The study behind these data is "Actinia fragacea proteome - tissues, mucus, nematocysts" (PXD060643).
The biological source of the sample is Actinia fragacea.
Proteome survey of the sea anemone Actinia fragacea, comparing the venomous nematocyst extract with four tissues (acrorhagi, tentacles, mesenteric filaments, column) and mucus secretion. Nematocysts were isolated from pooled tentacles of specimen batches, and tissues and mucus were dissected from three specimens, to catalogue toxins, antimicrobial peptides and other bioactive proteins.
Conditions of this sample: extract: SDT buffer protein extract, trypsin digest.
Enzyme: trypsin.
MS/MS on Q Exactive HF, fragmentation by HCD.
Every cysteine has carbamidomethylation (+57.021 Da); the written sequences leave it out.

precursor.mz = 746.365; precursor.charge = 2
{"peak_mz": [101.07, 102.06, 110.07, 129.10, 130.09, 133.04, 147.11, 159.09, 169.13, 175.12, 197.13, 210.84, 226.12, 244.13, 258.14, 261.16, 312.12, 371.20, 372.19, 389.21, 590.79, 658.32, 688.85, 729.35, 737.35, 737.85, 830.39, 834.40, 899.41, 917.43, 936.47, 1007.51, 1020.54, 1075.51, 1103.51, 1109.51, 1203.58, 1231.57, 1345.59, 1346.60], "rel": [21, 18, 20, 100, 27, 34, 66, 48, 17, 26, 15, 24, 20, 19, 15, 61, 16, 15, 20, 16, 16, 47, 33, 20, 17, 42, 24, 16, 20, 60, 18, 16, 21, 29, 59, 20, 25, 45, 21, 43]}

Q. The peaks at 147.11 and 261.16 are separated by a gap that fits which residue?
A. A residue mass of 114.04, that of asparagine (N), matches the observed gap of 114.05.

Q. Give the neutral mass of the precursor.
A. Taking the proton mass 1.00728 off the m/z and then multiplying by 2 gives 1490.715 Da.

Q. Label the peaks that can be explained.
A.
- y1, 147.11
- y2, 261.16
- y3, 389.21
- y7, 834.40
- y12^2, 688.85
- b6, 658.32
- b7, 729.35
- b8, 830.39
- b9, 917.43
- b10, 1103.51
- b11, 1231.57
- b12, 1345.59
- y1-H2O, 129.10
- y1-NH3, 130.09
- y2-NH3, 244.13
- y3-H2O, 371.20
- y3-NH3, 372.19
- y11-NH3, 1203.58
- b9-H2O, 899.41
- a10, 1075.51
- precursor-H2O^2, 737.35
- precursor-NH3^2, 737.85
- imm. Q, 101.07
- imm. W, 159.09

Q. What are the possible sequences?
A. DRLASDATSWQNK (confident)

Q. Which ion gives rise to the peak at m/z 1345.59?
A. m/z 1345.59, ion b12, the first 12 residues (DRLASDATSWQN), charge 1+.

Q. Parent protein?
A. Major antigen-like (LOC116302485, A0A6P8ILG1, Actinia tenebrosa), residues 2420 to 2432.